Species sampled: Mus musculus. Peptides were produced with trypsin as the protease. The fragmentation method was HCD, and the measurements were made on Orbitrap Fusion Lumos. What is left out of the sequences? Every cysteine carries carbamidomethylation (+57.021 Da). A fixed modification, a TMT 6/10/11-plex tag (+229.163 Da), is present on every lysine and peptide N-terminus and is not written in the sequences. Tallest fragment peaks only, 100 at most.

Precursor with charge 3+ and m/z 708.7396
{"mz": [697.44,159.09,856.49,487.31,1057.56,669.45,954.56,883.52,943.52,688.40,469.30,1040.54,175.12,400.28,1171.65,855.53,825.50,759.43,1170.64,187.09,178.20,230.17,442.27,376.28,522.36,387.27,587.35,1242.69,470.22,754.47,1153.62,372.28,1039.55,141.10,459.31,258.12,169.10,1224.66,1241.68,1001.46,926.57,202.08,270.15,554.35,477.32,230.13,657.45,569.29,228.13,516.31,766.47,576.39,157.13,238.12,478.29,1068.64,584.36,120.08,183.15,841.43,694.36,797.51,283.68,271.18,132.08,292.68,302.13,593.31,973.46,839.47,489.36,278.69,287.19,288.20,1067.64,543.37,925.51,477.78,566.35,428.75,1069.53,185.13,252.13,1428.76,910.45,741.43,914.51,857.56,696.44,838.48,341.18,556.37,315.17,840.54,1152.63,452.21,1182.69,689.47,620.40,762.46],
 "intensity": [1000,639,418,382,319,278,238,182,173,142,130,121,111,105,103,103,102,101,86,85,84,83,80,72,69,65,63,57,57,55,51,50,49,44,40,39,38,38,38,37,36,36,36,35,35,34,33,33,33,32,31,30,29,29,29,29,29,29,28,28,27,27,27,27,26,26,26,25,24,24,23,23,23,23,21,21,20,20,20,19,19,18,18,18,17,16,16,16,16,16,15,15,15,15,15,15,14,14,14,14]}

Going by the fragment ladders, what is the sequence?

For the precursor at m/z 708.7396 in charge state 3+, the neutral mass is 2123.197 Da.

y ladder as read from the C-terminus, with water plus a proton (19.018) as the base:
y1 175.12: +156.10 = R
y2 288.20: +113.08 = L/I
y3 387.27: +99.07 = V
y4 516.31: +129.04 = E
y5 587.35: +71.04 = A
y6 688.40: +101.05 = T
y7 759.43: +71.03 = A
y8 856.49: +97.06 = P
y9 943.52: +87.03 = S
y10 1057.56: +114.04 = N
y11 1170.64: +113.08 = L/I
y12 1241.68: +71.04 = A
From the end of the y ladder to the whole peptide (MH+): 882.52 = a stretch of undetermined residues

The b ladder begins at 1.007 (a proton) and is read from the N-terminus:
b1 287.19: +286.18 = G with the terminal +229.16
b2 400.28: +113.09 = L/I
b3 487.31: +87.03 = S
b4 584.36: +97.05 = P
b5 697.44: +113.08 = L/I
b6 883.52: +186.08 = W
b7 954.56: +71.04 = A
b8 1067.64: +113.08 = L/I

Result: GLSPIWAINSPATAEVIR, 2123.194 Da (calculated). These steps cannot tell L from I.

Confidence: 99%
Peak assignments:
141.10,internal PA-CO
157.13,internal AI-CO
159.09,imm(W)
169.10,internal PA
175.12,y1
185.13,internal AI
202.08,internal NS
228.13,internal IN
230.13,internal WA-CO
230.17,intact tag
252.13,internal PAT-H2O
258.12,internal WA
270.15,internal PAT
271.18,y2-NH3
287.19,b1
288.20,y2
302.13,internal TAE
315.17,internal INS
341.18,internal PATA
372.28,a2
387.27,y3
400.28,b2
428.75,y8++
459.31,a3
469.30,b3-H2O
470.22,internal PATAE
487.31,b3
516.31,y4
556.37,a4
566.35,b4-H2O
569.29,internal PATAEV
584.36,b4
587.35,y5
669.45,a5
688.40,y6
697.44,b5
741.43,y7-H2O
759.43,y7
838.48,y8-H2O
839.47,y8-NH3
855.53,a6
856.49,y8
883.52,b6
925.51,y9-H2O
926.57,a7
943.52,y9
954.56,b7
1039.55,y10-H2O
1040.54,y10-NH3
1057.56,y10
1067.64,b8
1152.63,y11-H2O
1153.62,y11-NH3
1170.64,y11
1171.65,y11 iso1
1224.66,y12-NH3
1241.68,y12
1242.69,y12 iso1